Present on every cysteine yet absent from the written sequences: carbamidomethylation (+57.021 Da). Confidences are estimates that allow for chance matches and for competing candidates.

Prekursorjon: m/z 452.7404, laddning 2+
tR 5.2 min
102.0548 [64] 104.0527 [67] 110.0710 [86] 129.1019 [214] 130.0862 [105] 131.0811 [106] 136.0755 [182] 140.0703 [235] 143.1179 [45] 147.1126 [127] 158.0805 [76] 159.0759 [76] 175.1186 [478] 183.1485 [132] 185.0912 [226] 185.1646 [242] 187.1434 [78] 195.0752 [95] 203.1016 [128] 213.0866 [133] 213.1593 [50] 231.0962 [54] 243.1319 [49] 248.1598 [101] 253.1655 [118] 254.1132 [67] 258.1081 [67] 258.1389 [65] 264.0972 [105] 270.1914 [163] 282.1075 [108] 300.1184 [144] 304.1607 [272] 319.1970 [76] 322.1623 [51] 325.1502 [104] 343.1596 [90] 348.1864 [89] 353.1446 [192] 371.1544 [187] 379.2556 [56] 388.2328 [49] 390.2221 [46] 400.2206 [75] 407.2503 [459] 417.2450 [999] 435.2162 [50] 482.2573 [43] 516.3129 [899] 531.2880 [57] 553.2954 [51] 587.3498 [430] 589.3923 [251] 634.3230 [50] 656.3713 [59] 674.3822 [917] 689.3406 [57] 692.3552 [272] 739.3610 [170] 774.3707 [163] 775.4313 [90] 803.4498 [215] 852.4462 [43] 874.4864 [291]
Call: ETSAVLER
Estimated probability: 99%
PTMs: none
Molecular formula: C37H65N11O15
Measured neutral mass: 903.466 Da
Fragment annotation: 175.1186 -> y1 +R, 304.1607 -> y2 +E, 417.2450 -> y3 +L, 516.3129 -> y4 +V, 587.3498 -> y5 +A, 674.3822 -> y6 +S, 775.4313 -> y7 +T, 231.0962 -> b2 +ET, 400.2206 -> y3-NH3, 656.3713 -> y6-H2O, 213.0866 -> b2-H2O, 300.1184 -> b3-H2O, 371.1544 -> b4-H2O, 102.0548 -> a1, 203.1016 -> a2, 131.0811 -> int. SA-CO, 159.0759 -> int. SA, 185.1646 -> int. VL-CO, 213.1593 -> int. VL, 243.1319 -> int. LE

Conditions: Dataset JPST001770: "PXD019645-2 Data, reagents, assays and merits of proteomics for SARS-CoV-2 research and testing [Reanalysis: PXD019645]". The protein sample was treated with trypsin for digestion. Instrument of acquisition: Orbitrap Fusion Lumos.